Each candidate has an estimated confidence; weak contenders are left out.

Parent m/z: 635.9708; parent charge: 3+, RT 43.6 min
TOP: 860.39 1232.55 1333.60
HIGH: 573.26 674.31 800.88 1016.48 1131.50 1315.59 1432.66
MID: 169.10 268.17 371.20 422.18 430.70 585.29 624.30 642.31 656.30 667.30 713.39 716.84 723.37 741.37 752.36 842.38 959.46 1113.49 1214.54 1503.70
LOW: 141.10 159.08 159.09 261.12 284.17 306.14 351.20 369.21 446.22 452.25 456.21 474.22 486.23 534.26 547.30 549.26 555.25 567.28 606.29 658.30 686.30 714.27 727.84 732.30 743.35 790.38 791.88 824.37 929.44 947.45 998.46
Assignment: TGFPAVTTDGVWTSDSHK, probability 0.99
Chemical formula: C84H124N22O29 | Error: +0.1 ppm | Intensity explained: 90% | Neutral mass: 1904.891 Da | Residues whose order the peaks leave open: T1-G2, H17-K18
Fragment annotation: y2 at 284.17, y3 at 371.20, y4 at 486.23, y5 at 573.26, y6 at 674.31, y7 at 860.39, y7++ at 430.70, y8 at 959.46, y9 at 1016.48, y10 at 1131.50, y11 at 1232.55, y12 at 1333.60, y12++ at 667.30, y13 at 1432.66, y13++ at 716.84, y14 at 1503.70, y14++ at 752.36, y15++ at 800.88, y15+++ at 534.26, b2 at 159.08, b3 at 306.14, b10 at 947.45, y5-H2O at 555.25, y6-H2O at 656.30, y7-H2O at 842.38, y7-NH3++ at 422.18, y9-H2O at 998.46, y10-H2O at 1113.49, y11-H2O at 1214.54, y12-H2O at 1315.59, y12-H2O++ at 658.30, y14-H2O++ at 743.35, y15-H2O++ at 791.88, b10-H2O at 929.44, internal PA-CO at 141.10, internal PA at 169.10, internal PAV at 268.17, internal PAVT at 369.21, internal PAVTTD at 585.29, W immonium at 159.09

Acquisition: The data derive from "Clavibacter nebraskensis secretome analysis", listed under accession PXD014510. Sample: Clavibacter nebraskensis NCPPB 2581. Secretomes of a highly aggressive and a weakly aggressive Clavibacter nebraskensis strain were compared after growth in host (corn) and non-host (tomato) xylem sap. The design crosses two strains with two xylem sap media, with biological replicates, analysed by bottom-up proteomics. Recorded for this sample: material: bacterial secretome; strain: DOAB232 (weakly aggressive); medium: tomato xylem sap (non-host). Protein digestion was performed with trypsin. Measured on Q Exactive.